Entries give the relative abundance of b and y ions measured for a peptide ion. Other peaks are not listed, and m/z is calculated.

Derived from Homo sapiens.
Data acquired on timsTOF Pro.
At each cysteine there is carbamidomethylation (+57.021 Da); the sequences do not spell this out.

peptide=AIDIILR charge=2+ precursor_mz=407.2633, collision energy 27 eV
{288.20, 90} (y2),
{300.16, 91} (b3),
{401.29, 100} (y3),
{514.37, 82} (y4),
{629.40, 86} (y5),
{742.48, 64} (y6)

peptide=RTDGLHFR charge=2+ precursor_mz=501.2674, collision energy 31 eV
{373.18, 64} (b3),
{430.20, 49} (b4),
{459.25, 100} (y3),
{543.29, 57} (b5),
{572.33, 48} (y4),
{629.35, 37} (y5),
{680.35, 84} (b6),
{744.38, 73} (y6),
{827.42, 82} (b7),
{845.43, 64} (y7)

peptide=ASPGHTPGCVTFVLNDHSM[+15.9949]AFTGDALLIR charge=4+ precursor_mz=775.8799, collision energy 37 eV
{353.17, 13} (b8++),
{401.29, 12} (y3),
{433.18, 43} (b9++),
{450.21, 14} (b5),
{514.37, 26} (y4),
{533.24, 24} (b11++),
{551.26, 39} (b6),
{585.41, 39} (y5),
{700.44, 24} (y6),
{705.33, 38} (b8),
{724.37, 25} (y13++),
{757.46, 60} (y7),
{781.89, 42} (y14++),
{838.91, 30} (y15++),
{858.50, 43} (y8),
{865.36, 63} (b9),
{895.45, 28} (y16++),
{895.92, 40} (b17++),
{939.43, 31} (b18++),
{944.98, 51} (y17++),
{964.43, 100} (b10),
{1005.57, 16} (y9),
{1018.52, 58} (y18++),
{1048.47, 28} (b20++),
{1065.48, 35} (b11),
{1069.04, 86} (y19++),
{1076.61, 8} (y10),
{1118.58, 20} (y20++),
{1212.55, 36} (b12),
{1275.63, 33} (y23++),
{1310.68, 3} (y12),
{1311.61, 21} (b13),
{1676.81, 7} (y15)

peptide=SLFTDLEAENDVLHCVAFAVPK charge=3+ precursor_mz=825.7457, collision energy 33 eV
{348.19, 100} (b3),
{449.24, 58} (b4),
{514.77, 86} (y9++),
{561.34, 61} (y5),
{564.27, 61} (b5),
{571.31, 59} (y10++),
{632.38, 35} (y6),
{677.35, 54} (b6),
{735.38, 84} (y13++),
{799.90, 66} (y14++),
{806.39, 42} (b7),
{835.42, 39} (y15++),
{899.94, 67} (y16++),
{956.49, 70} (y17++),
{1006.47, 27} (b9),
{1014.00, 73} (y18++),
{1028.53, 16} (y9),
{1064.52, 76} (y19++),
{1138.06, 88} (y20++),
{1355.71, 63} (y12)

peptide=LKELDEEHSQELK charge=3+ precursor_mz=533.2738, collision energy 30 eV
{260.20, 56} (y2),
{371.23, 45} (b3),
{389.24, 40} (y3),
{429.22, 50} (b7++),
{497.75, 77} (b8++),
{500.24, 51} (y8++),
{557.75, 58} (y9++),
{604.33, 23} (y5),
{605.29, 43} (b10++),
{614.30, 44} (y10++),
{669.81, 100} (b11++),
{678.82, 58} (y11++),
{741.39, 48} (y6),
{742.86, 87} (y12++),
{857.43, 34} (b7),
{999.47, 31} (y8),
{1114.50, 24} (y9)

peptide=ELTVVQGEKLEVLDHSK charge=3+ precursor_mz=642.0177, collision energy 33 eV
{344.18, 54} (b3),
{371.20, 60} (y3),
{443.25, 49} (b4),
{486.23, 71} (y4),
{534.81, 67} (y9++),
{599.31, 87} (y5),
{599.33, 100} (y10++),
{627.84, 71} (y11++),
{691.87, 62} (y12++),
{698.38, 12} (y6),
{719.91, 95} (b13++),
{741.40, 52} (y13++),
{790.94, 80} (y14++),
{827.43, 21} (y7),
{841.46, 66} (y15++),
{940.51, 45} (y8),
{1068.60, 28} (y9),
{1197.65, 24} (y10),
{1254.67, 21} (y11),
{1382.73, 52} (y12)

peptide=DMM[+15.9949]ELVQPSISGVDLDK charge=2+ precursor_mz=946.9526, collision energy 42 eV
{523.15, 69} (b4),
{636.24, 53} (b5),
{646.34, 100} (y6),
{733.37, 55} (y7),
{735.31, 66} (b6),
{846.46, 72} (y8),
{863.36, 94} (b7),
{1030.54, 68} (y10),
{1158.60, 66} (y11),
{1257.67, 95} (y12),
{1499.80, 35} (y14)

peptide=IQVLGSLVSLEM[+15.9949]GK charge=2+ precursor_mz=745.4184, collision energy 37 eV
{242.15, 41} (b2),
{341.22, 96} (b3),
{351.17, 53} (y3),
{454.30, 100} (b4),
{480.21, 51} (y4),
{511.32, 76} (b5),
{593.30, 80} (y5),
{598.36, 58} (b6),
{680.33, 56} (y6),
{711.44, 47} (b7),
{779.40, 59} (y7),
{810.51, 84} (b8),
{892.48, 73} (y8),
{979.51, 44} (y9),
{1010.62, 62} (b10),
{1036.53, 42} (y10),
{1139.67, 45} (b11),
{1149.62, 47} (y11),
{1248.69, 61} (y12),
{1376.75, 16} (y13)

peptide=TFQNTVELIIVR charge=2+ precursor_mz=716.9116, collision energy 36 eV
{249.12, 98} (b2),
{377.18, 100} (b3),
{387.27, 47} (y3),
{491.22, 59} (b4),
{500.36, 67} (y4),
{592.27, 46} (b5),
{613.44, 84} (y5),
{691.34, 43} (b6),
{742.48, 90} (y6),
{841.55, 53} (y7),
{942.60, 60} (y8),
{1056.64, 22} (y9),
{1159.64, 31} (b10),
{1184.70, 33} (y10)